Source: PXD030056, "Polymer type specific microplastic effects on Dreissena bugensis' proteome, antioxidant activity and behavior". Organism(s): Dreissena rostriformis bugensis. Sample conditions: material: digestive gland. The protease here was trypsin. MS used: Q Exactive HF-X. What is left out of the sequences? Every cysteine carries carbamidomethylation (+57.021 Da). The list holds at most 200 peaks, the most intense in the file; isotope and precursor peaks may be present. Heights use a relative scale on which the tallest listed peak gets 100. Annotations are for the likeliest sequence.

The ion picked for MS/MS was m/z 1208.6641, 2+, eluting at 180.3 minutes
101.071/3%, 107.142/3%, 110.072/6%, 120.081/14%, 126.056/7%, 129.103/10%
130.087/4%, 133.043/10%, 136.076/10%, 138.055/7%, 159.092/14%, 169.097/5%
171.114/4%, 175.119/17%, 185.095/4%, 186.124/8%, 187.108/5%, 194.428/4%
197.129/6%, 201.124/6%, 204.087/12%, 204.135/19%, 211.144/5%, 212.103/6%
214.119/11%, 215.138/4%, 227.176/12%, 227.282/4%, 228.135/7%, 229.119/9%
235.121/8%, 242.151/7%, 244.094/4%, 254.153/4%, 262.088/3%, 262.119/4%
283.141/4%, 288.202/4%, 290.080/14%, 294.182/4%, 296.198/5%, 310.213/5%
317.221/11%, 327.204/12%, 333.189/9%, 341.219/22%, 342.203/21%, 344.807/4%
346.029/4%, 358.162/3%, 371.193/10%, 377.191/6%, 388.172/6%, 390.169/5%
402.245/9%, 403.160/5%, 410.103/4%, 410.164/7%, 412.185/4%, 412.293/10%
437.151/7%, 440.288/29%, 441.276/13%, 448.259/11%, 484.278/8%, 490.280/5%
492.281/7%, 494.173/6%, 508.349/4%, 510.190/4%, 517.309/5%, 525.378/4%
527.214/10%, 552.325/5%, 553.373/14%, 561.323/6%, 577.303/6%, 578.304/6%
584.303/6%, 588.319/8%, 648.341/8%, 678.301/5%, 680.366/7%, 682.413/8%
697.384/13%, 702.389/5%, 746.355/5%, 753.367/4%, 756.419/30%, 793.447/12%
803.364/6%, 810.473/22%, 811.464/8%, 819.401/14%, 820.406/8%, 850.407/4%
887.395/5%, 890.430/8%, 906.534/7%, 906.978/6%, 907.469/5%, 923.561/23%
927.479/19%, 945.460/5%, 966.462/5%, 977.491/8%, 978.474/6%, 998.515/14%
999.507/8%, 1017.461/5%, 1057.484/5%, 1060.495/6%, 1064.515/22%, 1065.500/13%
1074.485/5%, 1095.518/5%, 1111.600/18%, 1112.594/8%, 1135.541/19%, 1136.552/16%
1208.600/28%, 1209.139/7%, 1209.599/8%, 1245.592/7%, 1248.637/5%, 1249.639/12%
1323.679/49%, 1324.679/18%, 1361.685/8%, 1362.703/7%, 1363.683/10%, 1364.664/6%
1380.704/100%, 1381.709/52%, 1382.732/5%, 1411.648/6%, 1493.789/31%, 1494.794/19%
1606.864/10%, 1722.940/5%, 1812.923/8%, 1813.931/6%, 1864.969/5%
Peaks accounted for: 175.119 = y1, 288.202 = y2, 402.245 = y3, 588.319 = y4, 756.419 = y6, 927.479 = y8, 998.515 = y9, 1111.600 = y10, 1323.679 = y12, 1380.704 = y13, 1493.789 = y14, 1606.864 = y15, 227.176 = b2, 341.219 = b3, 440.288 = b4, 553.373 = b5, 682.413 = b6, 810.473 = b7, 923.561 = b8, 1363.683 = y13-NH3, 793.447 = b7-NH3, 906.534 = b8-NH3, 412.293 = a4, 525.378 = a5, 169.097 = int PA, 171.114 = int IG, 186.124 = int NV-CO, 201.124 = int DI-CO, 212.103 = int NP, 214.119 = int NV, 228.135 = int LN, 229.119 = int DI, 242.151 = int QL, 283.141 = int NPA, 327.204 = int LNV, 342.203 = int VIE, 371.193 = int IEQ, 484.278 = int IEQL, 101.071 = immonium Q, 159.092 = immonium W, 1112.594 = y10 iso1, 1324.679 = y12 iso1, 1381.709 = y13 iso1, 1494.794 = y14 iso1
Possible peptides:
* LLNVIEQLIGPDIAGNPAWNLR | 99%
Modifications: none
Formula: C110H178N30O31
Matched intensity: 50%
Cleavages seen: 17 of 21